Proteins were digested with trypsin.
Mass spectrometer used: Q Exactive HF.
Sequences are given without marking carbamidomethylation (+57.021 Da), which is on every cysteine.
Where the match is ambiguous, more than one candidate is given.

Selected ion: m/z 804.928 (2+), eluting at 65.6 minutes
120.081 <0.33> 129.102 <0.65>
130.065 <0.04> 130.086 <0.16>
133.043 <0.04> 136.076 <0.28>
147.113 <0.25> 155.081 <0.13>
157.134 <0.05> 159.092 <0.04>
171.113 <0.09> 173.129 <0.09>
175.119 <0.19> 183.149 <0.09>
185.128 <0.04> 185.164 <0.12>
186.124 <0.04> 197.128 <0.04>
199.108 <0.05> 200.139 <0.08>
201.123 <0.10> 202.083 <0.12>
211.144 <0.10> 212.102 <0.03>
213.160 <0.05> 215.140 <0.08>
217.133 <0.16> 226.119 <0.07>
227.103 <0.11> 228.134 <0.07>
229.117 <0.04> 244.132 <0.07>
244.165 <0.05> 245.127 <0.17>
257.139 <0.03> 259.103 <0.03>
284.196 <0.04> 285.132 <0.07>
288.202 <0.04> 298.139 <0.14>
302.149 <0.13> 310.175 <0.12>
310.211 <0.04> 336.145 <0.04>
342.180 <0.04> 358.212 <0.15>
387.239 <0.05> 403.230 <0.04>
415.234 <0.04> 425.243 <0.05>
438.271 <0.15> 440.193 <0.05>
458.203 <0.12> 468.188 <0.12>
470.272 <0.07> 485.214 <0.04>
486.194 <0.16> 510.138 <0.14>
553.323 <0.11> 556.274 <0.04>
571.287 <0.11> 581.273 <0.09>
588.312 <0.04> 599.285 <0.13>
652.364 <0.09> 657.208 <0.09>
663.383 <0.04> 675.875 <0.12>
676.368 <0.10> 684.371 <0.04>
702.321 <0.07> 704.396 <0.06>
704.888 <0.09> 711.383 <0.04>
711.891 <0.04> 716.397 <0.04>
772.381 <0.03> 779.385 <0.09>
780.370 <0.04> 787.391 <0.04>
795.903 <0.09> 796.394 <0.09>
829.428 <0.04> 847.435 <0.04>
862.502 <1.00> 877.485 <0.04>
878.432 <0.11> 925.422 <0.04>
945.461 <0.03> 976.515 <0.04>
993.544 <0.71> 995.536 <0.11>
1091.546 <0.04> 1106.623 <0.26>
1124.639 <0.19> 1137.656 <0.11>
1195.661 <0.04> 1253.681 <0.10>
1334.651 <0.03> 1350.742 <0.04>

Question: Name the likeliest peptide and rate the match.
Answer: SNGPFIMPIVDKYK
Certainty: secure, 99%
Other candidates: none close

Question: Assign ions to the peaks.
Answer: y1 +K (147.113), y2 +Y (310.175), y3 +K (438.271), y5 +VD (652.364), y7 +PI (862.502), y8 +M (993.544), y9 +I (1106.623), y10 +F (1253.681), y11 +P (1350.742), y11²⁺ (675.875), b2 +SN (202.083), b3 +G (259.103), y1-H2O (129.102), y1-NH3 (130.086), y8-NH3 (976.515), b5-H2O (485.214), b5-NH3 (486.194), b6-NH3 (599.285), internal GPF (302.149), internal PIV (310.211), internal PFI (358.212), internal GPFI (415.234), internal PIVDKY (716.397), imm. F (120.081), imm. Y (136.076)

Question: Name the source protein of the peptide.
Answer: Eukaryotic peptide chain release factor GTP-binding subunit (A0A7M7GAN4), residues 454 to 467; it is shared, with other genes numbering 2.

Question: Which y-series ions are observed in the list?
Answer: y1, y2, y3, y5, y7, y8, y9, y10 and y11.

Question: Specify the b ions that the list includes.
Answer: b2 and b3.

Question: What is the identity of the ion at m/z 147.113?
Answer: Ion: y1. m/z: 147.113. Corresponds to the last residue (K), charge 1+.